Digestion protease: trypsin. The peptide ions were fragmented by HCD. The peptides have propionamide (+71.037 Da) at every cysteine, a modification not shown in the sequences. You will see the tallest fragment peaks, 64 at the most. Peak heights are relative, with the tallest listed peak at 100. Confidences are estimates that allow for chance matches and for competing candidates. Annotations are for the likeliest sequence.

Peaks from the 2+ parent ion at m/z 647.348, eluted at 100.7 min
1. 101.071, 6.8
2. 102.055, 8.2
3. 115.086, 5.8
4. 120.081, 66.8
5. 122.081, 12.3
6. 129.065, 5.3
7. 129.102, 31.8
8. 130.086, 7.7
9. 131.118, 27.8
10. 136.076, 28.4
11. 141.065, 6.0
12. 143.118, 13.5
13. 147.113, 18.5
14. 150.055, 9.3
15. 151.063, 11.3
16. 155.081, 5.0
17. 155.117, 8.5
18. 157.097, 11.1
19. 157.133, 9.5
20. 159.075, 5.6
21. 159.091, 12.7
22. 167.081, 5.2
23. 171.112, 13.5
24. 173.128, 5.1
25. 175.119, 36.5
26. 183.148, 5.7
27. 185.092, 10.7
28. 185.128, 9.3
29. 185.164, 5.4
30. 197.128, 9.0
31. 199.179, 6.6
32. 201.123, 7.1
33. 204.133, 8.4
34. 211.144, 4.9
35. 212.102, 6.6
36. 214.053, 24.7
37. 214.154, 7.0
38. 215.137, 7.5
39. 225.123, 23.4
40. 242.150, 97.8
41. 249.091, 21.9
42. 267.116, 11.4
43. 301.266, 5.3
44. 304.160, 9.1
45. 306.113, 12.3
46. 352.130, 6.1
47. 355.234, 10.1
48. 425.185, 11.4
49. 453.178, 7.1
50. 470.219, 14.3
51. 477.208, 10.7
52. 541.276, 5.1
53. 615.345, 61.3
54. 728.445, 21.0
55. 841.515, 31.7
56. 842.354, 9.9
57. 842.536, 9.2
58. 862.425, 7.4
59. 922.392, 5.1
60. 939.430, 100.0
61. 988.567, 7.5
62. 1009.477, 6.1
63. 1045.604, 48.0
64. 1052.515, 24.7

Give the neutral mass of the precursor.
M = (m/z − 1.00728) × 2 = 1292.681 Da.

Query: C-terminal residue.
That is arginine (R).

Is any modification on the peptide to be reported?
Yes, it is modified: oxidation on M2.

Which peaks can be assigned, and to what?
ion	m/z
immonium E	102.06
immonium F	120.08
y1	175.12
b2-CH4SO	185.09
b2	249.09
y2	304.16
b3	306.11
int M(+15.99)GF	352.13
a4	425.19
b4	453.18
y5	615.35
y6	728.45
y7	841.52
y8	988.57
y9	1045.60

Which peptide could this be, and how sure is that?
TM(+15.99)GFLLPTIER (firm, 99%)

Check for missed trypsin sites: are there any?
Zero.